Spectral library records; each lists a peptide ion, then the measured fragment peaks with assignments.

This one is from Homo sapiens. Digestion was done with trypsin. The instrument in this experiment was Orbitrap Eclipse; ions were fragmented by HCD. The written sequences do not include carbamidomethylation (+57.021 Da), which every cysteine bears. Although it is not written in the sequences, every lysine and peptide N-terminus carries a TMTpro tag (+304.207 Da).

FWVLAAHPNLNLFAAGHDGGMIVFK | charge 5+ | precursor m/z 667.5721
1396.652, 420; 1395.650, 222; 1265.611, 1157; 1264.607, 974; 1247.591, 208; 1207.585, 247; 1150.563, 315; 1129.649, 982 [b7]; 1101.654, 437 [a7]; 1035.538, 250;
1014.566, 1901 [b16++ iso1]; 1014.064, 841 [b16++]; 992.590, 5005 [b6]; 986.055, 1262 [b15++ iso1]; 985.553, 595 [b15++]; 950.536, 1603 [b14++ iso1]; 950.035, 1005 [b14++]; 921.553, 2729 [b5]; 915.018, 1625 [b13++ iso1]; 914.516, 916 [b13++];
901.020, 434; 900.518, 225; 850.516, 1825 [b4]; 842.437, 394; 841.483, 2178 [b12++ iso1]; 840.982, 1615 [b12++]; 833.105, 668; 827.487, 393; 826.985, 307; 798.756, 5303;
798.422, 1802 [b20+++]; 792.752, 575; 789.424, 679; 789.090, 277; 784.941, 2207 [b11++ iso1]; 784.439, 1614 [b11++]; 779.749, 1710 [b19+++ iso1]; 779.415, 768 [b19+++]; 774.076, 233; 770.944, 233;
760.742, 1743 [b18+++ iso1]; 760.408, 805 [b18+++]; 754.738, 214; 737.432, 3367 [b3]; 728.075, 296; 727.418, 638 [b10++]; 722.401, 575 [b17+++ iso1]; 722.066, 254 [b17+++]; 713.922, 349; 713.412, 448;
713.301, 331; 713.068, 571; 709.437, 217 [a3]; 701.839, 209; 697.458, 1344 [y3]; 697.273, 213; 671.378, 562 [b9++ iso1]; 670.876, 463 [b9++]; 638.363, 1449 [b2]; 626.236, 215;
610.369, 219 [a2]; 598.389, 9805 [y2]; 597.387, 294; 566.232, 450; 565.328, 980 [b7++]; 555.198, 222; 552.314, 367 [int(PNLNL)]; 551.331, 638; 495.195, 540; 461.781, 612;
461.280, 581; 452.283, 1327 [b1]; 451.320, 10000 [y1]; 450.318, 388; 439.230, 457 [int(PNLN)]; 425.761, 845; 424.288, 261 [a1]; 424.158, 556; 388.288, 288; 381.152, 325 [int(AGHD)];
369.219, 422; 367.136, 732 [int(GHDG)]; 355.180, 237; 331.180, 421; 325.187, 322 [int(PNL)]; 310.115, 588 [int(GHD)]; 305.214, 714 [whole tag]; 299.698, 1193 [y2++]; 253.093, 404 [int(HD)]; 235.119, 257 [int(HP)];
233.180, 242; 230.170, 659; 219.149, 516; 212.103, 688 [int(PN)]; 195.087, 341 [int(GH)]; 181.559, 621; 181.108, 363; 167.092, 437 [int(GH-CO)]; 120.081, 6753 [imm(F)]; 110.071, 5591 [imm(H)]
Confidence in the match: 0.99

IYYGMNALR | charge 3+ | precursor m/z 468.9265
1830.052, 167; 1320.727, 160; 1135.783, 159; 1100.551, 182 [b7-NH3]; 987.474, 598 [y8]; 824.409, 2568 [y7]; 807.382, 246 [y7-NH3]; 753.460, 184; 699.164, 184; 698.188, 157;
670.846, 154; 661.345, 4697 [y6]; 644.318, 431 [y6-NH3]; 581.362, 1448 [b2]; 553.368, 719 [a2]; 494.236, 163 [y8++]; 487.234, 154; 451.320, 358; 441.229, 257; 418.299, 5015 [b1];
416.262, 167; 405.155, 191; 390.304, 3130 [a1]; 385.770, 145; 355.180, 3738; 351.424, 137; 337.169, 237; 331.180, 3118 [y6++]; 329.164, 367; 324.586, 140;
322.241, 511; 314.146, 181; 313.170, 282; 309.669, 155; 305.215, 2605 [whole tag]; 304.230, 218; 299.139, 200; 288.203, 194 [y2]; 264.475, 125; 262.151, 1991;
257.197, 950; 245.124, 242; 240.171, 1053; 239.186, 534; 230.170, 184; 224.602, 197; 222.440, 157; 197.128, 2152; 197.122, 212; 195.656, 205;
187.144, 275; 181.565, 771; 181.558, 1764; 179.118, 366; 175.119, 1740 [y1]; 168.253, 121; 165.369, 131; 161.480, 113; 159.059, 212; 158.092, 528 [y1-NH3];
153.938, 117; 152.365, 147; 142.032, 462; 141.048, 272; 136.730, 125; 136.076, 10000 [imm(Y)]; 119.049, 772; 118.032, 216; 117.048, 257; 116.070, 246;
112.863, 108; 112.711, 112; 112.087, 135 [imm(R-NH3)]; 111.232, 105
Confidence in the match: 0.90